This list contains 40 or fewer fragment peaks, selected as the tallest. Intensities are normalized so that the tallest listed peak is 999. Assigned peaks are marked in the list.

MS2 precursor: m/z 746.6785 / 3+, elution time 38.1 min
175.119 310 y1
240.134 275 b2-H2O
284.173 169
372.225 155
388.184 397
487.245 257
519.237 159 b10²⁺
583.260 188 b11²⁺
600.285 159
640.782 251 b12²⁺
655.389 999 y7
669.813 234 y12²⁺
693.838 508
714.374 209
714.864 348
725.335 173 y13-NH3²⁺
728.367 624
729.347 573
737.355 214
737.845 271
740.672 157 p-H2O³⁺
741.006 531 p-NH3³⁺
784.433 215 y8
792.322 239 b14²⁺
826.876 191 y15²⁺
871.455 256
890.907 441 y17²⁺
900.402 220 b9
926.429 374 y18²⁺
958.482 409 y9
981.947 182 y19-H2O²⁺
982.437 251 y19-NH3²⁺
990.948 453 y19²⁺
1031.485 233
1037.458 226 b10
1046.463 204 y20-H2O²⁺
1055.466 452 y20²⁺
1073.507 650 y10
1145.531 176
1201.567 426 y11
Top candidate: KEEAGAGEQHQDC[Propionamide]EPAAAAVR (90%)
PTMs: propionamide on C13; Molecular formula: C90H144N30O35S; Bond coverage: 12 of 20; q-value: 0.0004

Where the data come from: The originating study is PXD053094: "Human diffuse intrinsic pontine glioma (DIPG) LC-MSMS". Biological source: Homo sapiens. Sample conditions: material: anti-Flag immunoprecipitate from whole-cell lysate; extract: Flag affinity pull-down, SDS-PAGE gel bands. Protein cleavage by trypsin. The peptide ions were fragmented by HCD; the mass spectrometer was Q Exactive HF.